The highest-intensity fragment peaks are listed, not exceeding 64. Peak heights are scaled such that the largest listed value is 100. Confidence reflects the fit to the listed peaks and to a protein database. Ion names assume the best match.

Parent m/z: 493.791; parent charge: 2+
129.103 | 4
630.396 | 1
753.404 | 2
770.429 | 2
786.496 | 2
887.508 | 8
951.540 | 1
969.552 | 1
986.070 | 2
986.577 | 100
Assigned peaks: y_6 = 630.40 | y_7 +R = 786.50 | b_7 = 770.43 | b_7-NH3 = 753.40 | p = 986.58
Best candidate: AERSGLRVV [90%]
Chemical formula: C41H75N15O13; Theoretical neutral mass: 985.5669 Da; Matched intensity: 87%; Bond coverage: 3 of 8

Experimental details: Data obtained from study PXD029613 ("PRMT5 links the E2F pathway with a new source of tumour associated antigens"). The analysed material came from Homo sapiens. Sample details: strain: HCT116; material: colon cancer cells. The peptides under study were measured in the absence of a protease digestion step. Analysis was carried out on Orbitrap Fusion Lumos.